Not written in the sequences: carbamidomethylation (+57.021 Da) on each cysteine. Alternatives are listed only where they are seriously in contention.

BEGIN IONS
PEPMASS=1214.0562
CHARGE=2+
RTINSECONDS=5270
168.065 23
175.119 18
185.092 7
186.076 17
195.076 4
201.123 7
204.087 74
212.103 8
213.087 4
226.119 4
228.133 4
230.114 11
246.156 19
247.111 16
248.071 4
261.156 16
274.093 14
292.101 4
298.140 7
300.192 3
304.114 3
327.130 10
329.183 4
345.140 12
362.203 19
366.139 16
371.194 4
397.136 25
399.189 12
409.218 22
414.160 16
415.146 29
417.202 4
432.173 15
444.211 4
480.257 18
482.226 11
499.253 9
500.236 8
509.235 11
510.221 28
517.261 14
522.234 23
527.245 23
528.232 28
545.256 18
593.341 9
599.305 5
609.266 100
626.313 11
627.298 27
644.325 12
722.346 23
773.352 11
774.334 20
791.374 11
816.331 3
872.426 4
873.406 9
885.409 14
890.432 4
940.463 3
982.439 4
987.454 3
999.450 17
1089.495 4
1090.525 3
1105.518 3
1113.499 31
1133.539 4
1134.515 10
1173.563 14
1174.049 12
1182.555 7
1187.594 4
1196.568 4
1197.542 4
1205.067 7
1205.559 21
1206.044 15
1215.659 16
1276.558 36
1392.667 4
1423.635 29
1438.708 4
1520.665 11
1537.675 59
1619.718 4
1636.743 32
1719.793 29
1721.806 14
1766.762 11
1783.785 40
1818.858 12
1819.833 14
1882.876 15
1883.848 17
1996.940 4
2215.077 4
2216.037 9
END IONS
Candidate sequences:
- QTDSLVM[Oxidation]VNFYNNYISCTNK (firm)
PTMs: oxidation on M7 | Elemental formula: C104H159N27O36S2 | Precursor error: +4.0 ppm | Explained intensity: 57% | Organism: Homo sapiens | Precursor neutral mass: 2426.098 Da
Fragment annotation:
201.123: int(SL)
212.103: b2-H2O
213.087: b2-NH3
230.114: b2
247.111: int(VM[Oxidation])
248.071: int(SC)
261.156: y2
300.192: int(SLV)
304.114: int(TDS)
327.130: b3-H2O
345.140: b3
362.203: y3
414.160: b4-H2O
415.146: b4-NH3
417.202: int(TDSL)
432.173: b4
517.261: a5
522.234: y4
527.245: b5-H2O
528.232: b5-NH3
545.256: b5
609.266: y5
626.313: b6-H2O
627.298: b6-NH3
644.325: b6
722.346: y6
773.352: b7-H2O
774.334: b7-NH3
872.426: b8-H2O
873.406: b8-NH3
885.409: y7
890.432: b8
982.439: y8-NH3
987.454: b9-NH3
999.450: y8
1113.499: y9
1133.539: b10-H2O
1134.515: b10-NH3
1276.558: y10
1423.635: y11
1520.665: y12-NH3
1537.675: y12
1619.718: y13-NH3
1636.743: y13
1766.762: y14-NH3
1783.785: y14
1818.858: b15

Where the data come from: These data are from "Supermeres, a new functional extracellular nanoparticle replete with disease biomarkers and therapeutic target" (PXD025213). Source species: Homo sapiens. Digested with trypsin. Mass spectrometer: Q Exactive Plus. Fragmentation method: HCD.